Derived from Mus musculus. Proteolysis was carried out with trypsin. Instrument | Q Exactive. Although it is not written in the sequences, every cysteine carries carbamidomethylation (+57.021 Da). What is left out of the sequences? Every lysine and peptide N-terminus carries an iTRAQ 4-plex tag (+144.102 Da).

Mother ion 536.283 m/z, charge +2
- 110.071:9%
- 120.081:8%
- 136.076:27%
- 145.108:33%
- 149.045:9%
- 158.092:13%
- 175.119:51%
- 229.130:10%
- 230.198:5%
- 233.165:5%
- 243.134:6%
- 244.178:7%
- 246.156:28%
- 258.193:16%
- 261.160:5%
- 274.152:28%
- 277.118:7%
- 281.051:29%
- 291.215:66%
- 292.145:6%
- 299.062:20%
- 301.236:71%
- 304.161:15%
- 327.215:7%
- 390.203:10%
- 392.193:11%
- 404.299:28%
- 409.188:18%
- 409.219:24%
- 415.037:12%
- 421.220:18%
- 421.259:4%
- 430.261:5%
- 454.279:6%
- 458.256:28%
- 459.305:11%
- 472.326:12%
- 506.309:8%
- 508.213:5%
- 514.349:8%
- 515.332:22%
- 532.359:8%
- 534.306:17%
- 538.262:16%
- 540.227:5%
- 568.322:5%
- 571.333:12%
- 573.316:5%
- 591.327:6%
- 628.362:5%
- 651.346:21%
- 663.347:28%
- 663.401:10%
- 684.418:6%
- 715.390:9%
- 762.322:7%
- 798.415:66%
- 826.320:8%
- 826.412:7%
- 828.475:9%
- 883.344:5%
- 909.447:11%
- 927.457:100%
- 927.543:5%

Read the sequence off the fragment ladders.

The neutral mass calculated from the precursor m/z 536.283 and charge 2+ is 1070.551 Da.

y-ion series, C-terminus onward, starting at 19.018 (water plus a proton):
y1 175.119: +156.101 = R
y2 246.156: +71.037 = A
y3 409.219: +163.063 = Y
y4 538.262: +129.043 = E
y5 651.346: +113.084 = L/I
y6 798.415: +147.069 = F
Last y ion to whole peptide (MH+): 273.14 = E with the terminal +144.10

b series read N-terminus first; origin at a proton (1.007):
b1 274.152: +273.145 = E with the terminal +144.10
b2 421.220: +147.068 = F
b3 534.306: +113.086 = L/I
b4 663.347: +129.041 = E
b5 826.412: +163.065 = Y
From the last b ion to the whole peptide (MH+, less water): 227.14 = a gap that could be A + R, or L/I + N, or Q + V

Assigned peptide EFLEYAR, theoretical mass 1070.552 Da. The steps do not tell L from I, so the letters chosen there are not shown by the ladders.

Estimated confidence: 0.99
Fragment annotation:
120.081: immonium F
136.076: immonium Y
145.108: cleaved tag
158.092: y1-NH3+
175.119: y1+
229.130: y2-NH3+
246.156: y2+
274.152: b1+
390.203: internal FLE
392.193: y3-NH3+
409.219: y3+
421.220: b2+
506.309: a3+
534.306: b3+
538.262: y4+
651.346: y5+
663.347: b4+
798.415: y6+
826.412: b5+